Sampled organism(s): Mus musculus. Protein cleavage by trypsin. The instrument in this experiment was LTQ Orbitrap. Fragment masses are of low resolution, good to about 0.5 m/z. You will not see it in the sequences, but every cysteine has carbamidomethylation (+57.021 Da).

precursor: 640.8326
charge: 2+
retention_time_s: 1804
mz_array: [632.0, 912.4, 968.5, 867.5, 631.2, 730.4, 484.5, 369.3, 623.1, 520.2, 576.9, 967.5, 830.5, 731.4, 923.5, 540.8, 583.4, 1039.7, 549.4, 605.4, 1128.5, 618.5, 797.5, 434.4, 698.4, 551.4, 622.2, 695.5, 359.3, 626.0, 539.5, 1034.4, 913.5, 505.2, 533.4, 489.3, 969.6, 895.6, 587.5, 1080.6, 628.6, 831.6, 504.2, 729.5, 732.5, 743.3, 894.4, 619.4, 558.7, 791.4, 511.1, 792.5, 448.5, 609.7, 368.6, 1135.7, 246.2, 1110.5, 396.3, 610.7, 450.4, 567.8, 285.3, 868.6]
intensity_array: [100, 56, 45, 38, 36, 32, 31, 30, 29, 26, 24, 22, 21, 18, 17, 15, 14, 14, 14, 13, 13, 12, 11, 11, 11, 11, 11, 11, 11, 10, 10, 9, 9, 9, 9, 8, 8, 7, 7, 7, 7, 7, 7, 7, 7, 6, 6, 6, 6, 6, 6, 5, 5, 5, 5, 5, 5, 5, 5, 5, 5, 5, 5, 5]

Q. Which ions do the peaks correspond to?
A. {"285.3": "a4", "369.3": "y3", "396.3": "b5-H2O", "434.4": "y7++", "484.5": "y4", "520.2": "y9++", "533.4": "b6-H2O", "551.4": "b6", "576.9": "y10++", "583.4": "y5", "605.4": "y11++", "632.0": "p-H2O++", "698.4": "b7", "730.4": "y6", "731.4": "y6 isotope", "797.5": "b8", "867.5": "y7", "868.6": "y7 isotope", "894.4": "b9-H2O", "912.4": "b9", "913.5": "b9 isotope", "968.5": "y8", "969.6": "y8 isotope", "1039.7": "y9", "1110.5": "b11-H2O", "1128.5": "b11", "1135.7": "y10-NH3"}

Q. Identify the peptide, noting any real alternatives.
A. AGIATHFVDSEK(+6)
How sure: 99%